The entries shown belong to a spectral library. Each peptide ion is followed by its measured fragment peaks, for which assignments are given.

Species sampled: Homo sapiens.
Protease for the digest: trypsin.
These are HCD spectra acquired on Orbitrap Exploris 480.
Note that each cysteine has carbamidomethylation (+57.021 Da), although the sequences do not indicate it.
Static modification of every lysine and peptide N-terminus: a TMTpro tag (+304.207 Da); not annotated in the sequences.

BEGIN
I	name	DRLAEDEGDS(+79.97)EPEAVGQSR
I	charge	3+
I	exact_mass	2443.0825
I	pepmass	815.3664
#ProductMz;Height;annotation
112.087;5;immonium R-NH3
158.093;5;y1-NH3
175.119;11;y1
227.103;6;int(EP)
230.170;8;
233.180;6;
298.140;6;int(PEA)
305.214;8;intact tag
420.241;17;b1
422.221;8;y8++
445.257;9;b5++
447.230;18;y4
451.320;13;
461.305;6;
502.770;43;b6++
518.835;5;
546.298;12;y5
567.289;9;b7++
585.299;8;
590.310;29;
604.316;5;
617.336;26;y6
653.316;30;b9++
672.399;7;b3-NH3
682.387;5;
687.826;21;b10-H3PO4++
738.351;12;
743.438;7;b4-NH3
746.380;9;y7
751.402;5;
752.348;30;b11-H3PO4++
757.406;15;
761.351;7;
766.403;13;
775.412;22;
776.706;15;
782.709;100;prec-H3PO4+++
788.711;28;
843.431;66;y8
849.415;6;
865.394;14;b13-H3PO4++
872.483;5;b5-NH3
900.915;8;b14-H3PO4++
942.504;28;
954.466;6;y9-H2O
963.940;12;y18-H3PO4++
972.473;10;y9
1004.534;6;b6
1041.497;17;y10-H3PO4
1059.506;8;
1084.479;7;
1087.487;11;
1092.992;11;
1093.491;23;
1096.000;31;
1102.503;5;
1105.513;5;
1156.523;6;y11-H3PO4
1213.540;12;y12-H3PO4
1324.582;6;
1342.586;20;y13-H3PO4
1353.661;5;
1457.622;5;y14-H3PO4
1503.694;5;b11-H3PO4
END
Estimated confidence: almost certain